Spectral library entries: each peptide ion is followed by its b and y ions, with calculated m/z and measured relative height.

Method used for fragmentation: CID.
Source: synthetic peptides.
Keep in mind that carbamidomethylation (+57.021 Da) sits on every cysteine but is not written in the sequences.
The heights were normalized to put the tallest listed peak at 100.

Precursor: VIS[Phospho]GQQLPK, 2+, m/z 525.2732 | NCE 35
213.160 2 b2+
244.166 3 y2+
357.250 1 y3+
475.739 100 y8++
485.308 1 y4+
670.388 1 y6+
806.381 1 b7+
837.387 8 y7+

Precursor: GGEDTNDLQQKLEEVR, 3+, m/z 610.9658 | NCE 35
175.119 3 y1+
244.093 9 b3+
274.187 18 y2+
323.182 3 y5++
359.120 13 b4+
387.229 2 y6++
403.230 26 y3+
451.259 2 y7++
460.167 17 b5+
515.288 4 y8++
532.273 100 y4+
571.830 6 y9++
574.210 9 b6+
593.770 44 b11++
629.344 34 y10++
645.357 78 y5+
650.312 32 b12++
686.365 46 y11++
689.237 9 b7+
714.834 11 b13++
736.889 98 y12++
773.452 3 y6+
779.355 8 b14++
794.402 92 y13++
802.321 5 b8+
828.889 12 b15++
858.924 31 y14++
887.434 5 y15++
930.380 1 b9+
1058.438 1 b10+
1186.533 2 b11+

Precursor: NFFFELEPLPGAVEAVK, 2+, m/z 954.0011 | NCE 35
409.187 5 b3+
446.261 2 y4+
545.329 2 y5+
556.255 2 b4+
616.366 2 y6+
685.298 6 b5+
770.441 28 y8+
798.382 12 b6+
823.445 4 y15++
883.525 2 y9+
927.425 36 b7+
980.578 100 y10+
1024.477 1 b8+
1109.620 29 y11+
1137.562 12 b9+
1222.704 11 y12+
1351.747 6 y13+
1362.673 2 b12+
1461.741 2 b13+
1498.815 5 y14+
1590.784 2 b14+
1760.889 3 b16+

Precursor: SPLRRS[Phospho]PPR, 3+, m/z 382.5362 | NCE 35
175.119 8 y1+
185.092 5 b2+
272.172 2 y2+
298.176 1 b3+
305.693 8 b5++
346.666 2 y5++
369.224 100 y3+
389.192 6 b6++
424.716 2 y6++
437.718 2 b7++
454.277 2 b4+
481.258 8 y7++
486.245 2 b8++
529.785 2 y8++
610.378 4 b5+

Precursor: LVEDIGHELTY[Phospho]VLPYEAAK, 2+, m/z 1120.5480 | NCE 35
418.230 6 y4+
457.229 3 b4+
675.802 2 b11++
678.346 100 y6+
764.394 10 b7+
781.879 1 b13++
791.430 27 y7+
807.384 3 y13++
830.405 2 b14++
835.895 3 y14++
890.498 2 y8+
892.437 19 y15++
893.436 14 b8+
911.937 2 b15++
949.950 2 y16++
976.458 4 b16++
1006.520 15 b9+
1011.977 1 b17++
1014.472 5 y17++
1047.495 5 b18++
1064.006 13 y18++
1107.568 9 b10+
1133.528 6 y9+
1234.576 12 y10+
1347.660 21 y11+
1350.598 3 b11+
1449.666 31 b12+
1476.702 5 y12+
1562.750 74 b13+
1613.761 8 y13+
1659.803 1 b14+
1670.783 11 y14+
1783.867 2 y15+
1822.866 1 b15+

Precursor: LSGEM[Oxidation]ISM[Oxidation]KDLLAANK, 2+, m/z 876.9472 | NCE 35
332.193 25 y3+
403.230 50 y4+
516.314 50 y5+
629.398 100 y6+
647.307 25 b6+
675.836 50 b12++
683.857 50 y12++
711.354 25 b13++
744.425 100 y7+
748.378 50 y13++
776.889 75 y14++
803.894 75 b15++
820.405 50 y15++
1106.587 100 y10+
1124.496 50 b10+
1219.672 25 y11+
1237.580 25 b11+
1350.664 75 b12+
1421.701 50 b13+
1492.739 50 b14+